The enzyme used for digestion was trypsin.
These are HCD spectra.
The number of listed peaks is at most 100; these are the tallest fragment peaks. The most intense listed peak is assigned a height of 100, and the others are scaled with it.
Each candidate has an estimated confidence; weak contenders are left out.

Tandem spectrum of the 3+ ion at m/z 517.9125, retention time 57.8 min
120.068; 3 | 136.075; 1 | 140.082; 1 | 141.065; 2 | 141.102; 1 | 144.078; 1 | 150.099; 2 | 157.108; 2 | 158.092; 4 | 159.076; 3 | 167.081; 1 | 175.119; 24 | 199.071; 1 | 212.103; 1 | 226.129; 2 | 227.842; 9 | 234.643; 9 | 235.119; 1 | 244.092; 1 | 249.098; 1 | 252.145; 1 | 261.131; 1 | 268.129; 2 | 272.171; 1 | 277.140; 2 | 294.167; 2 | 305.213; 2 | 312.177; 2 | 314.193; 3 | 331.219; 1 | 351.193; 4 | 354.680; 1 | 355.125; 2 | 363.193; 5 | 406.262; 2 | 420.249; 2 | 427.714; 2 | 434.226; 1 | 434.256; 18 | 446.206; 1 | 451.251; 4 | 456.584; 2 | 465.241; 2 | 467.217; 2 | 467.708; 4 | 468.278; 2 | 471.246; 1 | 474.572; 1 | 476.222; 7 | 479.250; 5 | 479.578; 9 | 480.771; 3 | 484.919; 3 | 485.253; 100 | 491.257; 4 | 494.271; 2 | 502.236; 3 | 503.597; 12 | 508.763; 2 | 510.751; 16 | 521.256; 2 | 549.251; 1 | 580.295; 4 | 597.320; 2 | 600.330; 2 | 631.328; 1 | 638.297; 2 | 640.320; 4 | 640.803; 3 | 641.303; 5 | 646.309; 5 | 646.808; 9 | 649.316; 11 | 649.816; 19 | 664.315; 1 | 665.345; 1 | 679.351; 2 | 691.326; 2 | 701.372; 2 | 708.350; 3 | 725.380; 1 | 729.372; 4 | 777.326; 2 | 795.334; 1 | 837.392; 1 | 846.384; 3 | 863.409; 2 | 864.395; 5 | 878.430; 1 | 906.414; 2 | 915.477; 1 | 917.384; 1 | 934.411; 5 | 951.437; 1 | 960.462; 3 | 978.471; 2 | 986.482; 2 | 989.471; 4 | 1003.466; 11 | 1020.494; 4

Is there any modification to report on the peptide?
Yes, specifically a TMTpro tag on the N-terminus and phosphorylation on S3.

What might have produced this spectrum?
{"(tmtpro)-EPS(ph)EQEHRR": "99%"}

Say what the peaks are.
175.12: y1; 331.22: y2; 468.28: y3; 234.64: y3^2; 597.32: y4; 725.38: y5; 363.19: y5^2; 427.71: y6^2; 434.26: b1; 157.11: y1-18; 158.09: y1-17; 314.19: y2-17; 451.25: y3-17; 226.13: y3-17^2; 580.30: y4-17; 708.35: y5-17; 354.68: y5-17^2; 837.39: y6-17; 1020.49: y8-98; 510.75: y8-98^2; 600.33: b3-98; 729.37: b4-98; 986.48: b6-98; 640.32: b8-98^2; 406.26: a1; 485.25: parent-98^3; 294.17: HR internal; 305.21: whole tag

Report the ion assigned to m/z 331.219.
The signal at m/z 331.219 is annotated y2: the last 2 residues (RR), charge 1+.